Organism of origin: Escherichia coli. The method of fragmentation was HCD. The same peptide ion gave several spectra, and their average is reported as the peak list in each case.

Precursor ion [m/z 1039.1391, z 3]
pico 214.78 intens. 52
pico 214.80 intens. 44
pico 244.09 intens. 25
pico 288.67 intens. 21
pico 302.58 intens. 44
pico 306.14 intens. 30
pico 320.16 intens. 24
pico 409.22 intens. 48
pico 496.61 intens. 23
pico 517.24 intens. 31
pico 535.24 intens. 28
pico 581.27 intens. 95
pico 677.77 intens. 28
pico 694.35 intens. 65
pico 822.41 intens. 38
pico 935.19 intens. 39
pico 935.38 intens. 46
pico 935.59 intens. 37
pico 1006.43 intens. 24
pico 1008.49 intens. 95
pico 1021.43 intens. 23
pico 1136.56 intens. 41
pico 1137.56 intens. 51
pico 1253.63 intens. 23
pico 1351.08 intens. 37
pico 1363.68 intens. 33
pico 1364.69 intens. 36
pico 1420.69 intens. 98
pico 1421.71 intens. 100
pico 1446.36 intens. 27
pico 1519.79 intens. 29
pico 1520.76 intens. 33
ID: GVYTNPN[+0.9840]DGDEGYAAAVGGGLQWQIGDSFR (prob. 0.90)
Formula: C136H195N37O48; Matched intensity: 62%; Bonds covered: 11 of 29; Order not fixed by the main ion series: G1-Y3, T4-N5, P6-A16, G19-L21, G26-D27, S28-R30
Fragment annotation:
ion	m/z
y13 M+1	1421.71
y13	1420.69
y5	581.27
y8	1008.49
y6	694.35
y9 M+1	1137.56
y3	409.22
y9	1136.56
y7	822.41
y12 M+1	1364.69
y12	1363.68
b5-18	517.24
YAA internal	306.14
y14	1519.79
b5	535.24
b3	320.16